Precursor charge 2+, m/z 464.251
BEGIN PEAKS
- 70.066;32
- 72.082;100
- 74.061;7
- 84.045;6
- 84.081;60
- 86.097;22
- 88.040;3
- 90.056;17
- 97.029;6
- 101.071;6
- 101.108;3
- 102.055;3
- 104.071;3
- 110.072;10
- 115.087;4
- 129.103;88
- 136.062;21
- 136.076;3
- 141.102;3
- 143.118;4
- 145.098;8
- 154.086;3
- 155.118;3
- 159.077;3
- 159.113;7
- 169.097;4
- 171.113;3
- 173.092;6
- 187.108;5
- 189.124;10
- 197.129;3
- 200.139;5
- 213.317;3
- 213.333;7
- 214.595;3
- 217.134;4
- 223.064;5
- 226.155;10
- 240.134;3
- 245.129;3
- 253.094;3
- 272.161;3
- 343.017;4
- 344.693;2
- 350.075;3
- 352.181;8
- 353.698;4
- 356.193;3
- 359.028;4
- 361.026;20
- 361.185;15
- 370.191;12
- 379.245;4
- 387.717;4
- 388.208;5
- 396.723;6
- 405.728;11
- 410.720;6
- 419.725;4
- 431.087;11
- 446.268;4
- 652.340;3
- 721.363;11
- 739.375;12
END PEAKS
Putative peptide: KLHDGTSVA - 95%
Calculated mass: 926.4821 Da
Share of listed intensity explained: 45%
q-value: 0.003
Order taken from the database: K1-H3, D4-T6
Assigned peaks:
72.082: imm. V
74.061: imm. T
84.081: imm. K-NH3
86.097: imm. L/I
88.040: imm. D
90.056: y1
101.108: a1
110.072: imm. H
171.113: y2-H2O
189.124: y2
361.185: b7-H2O^2
370.191: b7^2
379.245: b3
410.720: b8-H2O^2
419.725: b8^2
652.340: b6
721.363: b7-H2O
739.375: b7

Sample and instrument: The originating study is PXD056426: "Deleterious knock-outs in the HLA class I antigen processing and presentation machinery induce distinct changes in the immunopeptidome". The sample was obtained from Homo sapiens. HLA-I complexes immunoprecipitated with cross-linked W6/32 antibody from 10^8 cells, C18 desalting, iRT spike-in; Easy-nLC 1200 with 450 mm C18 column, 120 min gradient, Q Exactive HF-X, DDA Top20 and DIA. No digest: the peptides were measured without adding a protease. Fragmentation type: HCD.